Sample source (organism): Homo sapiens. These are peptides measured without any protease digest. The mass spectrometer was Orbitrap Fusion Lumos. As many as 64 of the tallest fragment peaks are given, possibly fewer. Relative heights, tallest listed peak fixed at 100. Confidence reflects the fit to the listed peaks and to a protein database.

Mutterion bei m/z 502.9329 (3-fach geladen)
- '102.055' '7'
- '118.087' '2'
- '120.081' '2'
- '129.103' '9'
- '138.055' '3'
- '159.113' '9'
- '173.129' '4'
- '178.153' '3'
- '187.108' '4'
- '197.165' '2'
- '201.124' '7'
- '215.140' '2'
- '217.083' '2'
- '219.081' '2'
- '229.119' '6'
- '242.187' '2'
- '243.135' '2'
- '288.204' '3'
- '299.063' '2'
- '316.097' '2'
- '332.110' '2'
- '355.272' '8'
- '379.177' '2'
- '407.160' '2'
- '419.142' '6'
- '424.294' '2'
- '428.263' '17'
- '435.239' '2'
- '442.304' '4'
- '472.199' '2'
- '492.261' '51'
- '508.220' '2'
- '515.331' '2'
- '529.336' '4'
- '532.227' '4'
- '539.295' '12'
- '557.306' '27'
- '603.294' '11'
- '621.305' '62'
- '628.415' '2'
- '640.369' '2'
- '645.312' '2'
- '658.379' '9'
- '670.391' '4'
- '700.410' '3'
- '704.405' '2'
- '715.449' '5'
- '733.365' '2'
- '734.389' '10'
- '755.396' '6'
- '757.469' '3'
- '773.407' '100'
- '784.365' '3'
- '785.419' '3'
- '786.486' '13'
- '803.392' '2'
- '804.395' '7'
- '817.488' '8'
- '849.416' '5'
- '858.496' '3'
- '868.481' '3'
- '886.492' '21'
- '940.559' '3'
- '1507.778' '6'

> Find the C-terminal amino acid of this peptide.
Residue: leucine or isoleucine (L/I).

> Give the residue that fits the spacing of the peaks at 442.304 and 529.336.
The distance between the peaks is 87.032, which fits the residue mass of serine (S), 87.032.

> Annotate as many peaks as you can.
y2 +RL at 288.204; y3 +M[Oxidation] at 435.239; y4 +G at 492.261; y5 +E at 621.305; y6 +I at 734.389; y7 +D at 849.416; b2 +KL at 242.187; b3 +L at 355.272; b4 +S at 442.304; b5 +S at 529.336; b6 +E at 658.379; b7 +D at 773.407; b8 +I at 886.492; y4-CH4SO at 428.263; y5-CH4SO at 557.306; y5-H2O at 603.294; y6-CH4SO at 670.391; y7-CH4SO at 785.419; b4-H2O at 424.294; b6-H2O at 640.369; b7-H2O at 755.396; b8-H2O at 868.481; a8 at 858.496; internal LS-CO at 173.129; internal LS at 201.124; internal IE-CO at 215.140; internal SE at 217.083; internal DI at 229.119; internal IE at 243.135; internal SED at 332.110; internal SSED at 419.142; immonium E at 102.055

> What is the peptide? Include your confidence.
KLLSSEDIEGM[Oxidation]RL 99%